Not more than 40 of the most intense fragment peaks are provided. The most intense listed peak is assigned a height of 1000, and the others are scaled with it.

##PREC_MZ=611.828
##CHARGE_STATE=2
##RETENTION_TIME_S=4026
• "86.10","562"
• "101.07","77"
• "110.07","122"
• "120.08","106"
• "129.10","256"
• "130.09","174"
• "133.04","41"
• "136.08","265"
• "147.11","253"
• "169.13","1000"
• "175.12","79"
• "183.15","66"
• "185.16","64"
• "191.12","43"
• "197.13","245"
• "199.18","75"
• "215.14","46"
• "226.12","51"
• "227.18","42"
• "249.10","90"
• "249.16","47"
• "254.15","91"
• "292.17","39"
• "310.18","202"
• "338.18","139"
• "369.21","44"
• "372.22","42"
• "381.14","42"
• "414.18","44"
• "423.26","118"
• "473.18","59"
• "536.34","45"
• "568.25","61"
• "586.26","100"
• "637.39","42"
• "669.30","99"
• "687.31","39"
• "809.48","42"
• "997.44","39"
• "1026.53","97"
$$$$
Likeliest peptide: PVGC(cam)TATILYK
Estimated confidence: high, 99%
Formula: C55H91N13O16S | Explained intensity: 78% | Cleavages seen: 8 of 10 | From protein: Probable manganese-dependent inorganic pyrophosphatase (ppaC, P65752) | Position in protein: 115-125 | Taxon: Staphylococcus aureus | Order not fixed by the main ion series: P1-V2, T5-A6
What each peak is: 147.11 y1+; 310.18 y2+; 423.26 y3+; 536.34 y4+; 637.39 y5+; 809.48 y7+; 1026.53 y9+; 197.13 b2+; 254.15 b3+; 414.18 b4+; 586.26 b6+; 687.31 b7+; 129.10 y1-H2O+; 130.09 y1-NH3+; 292.17 y2-H2O+; 568.25 b6-H2O+; 669.30 b7-H2O+; 169.13 a2+; 199.18 int(IL-CO); 215.14 int(TI); 227.18 int(IL); 86.10 imm. L/I; 133.04 imm. C(cam); 136.08 imm. Y

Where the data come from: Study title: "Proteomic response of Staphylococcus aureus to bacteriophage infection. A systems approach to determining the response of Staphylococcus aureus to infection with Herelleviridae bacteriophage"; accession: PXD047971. Taxonomy: Staphylococcus aureus. Sample conditions: strain: SA191REV (sequence type 239); material: cells; medium: LB. Proteins were digested with trypsin. Spectrometer: Q Exactive HF.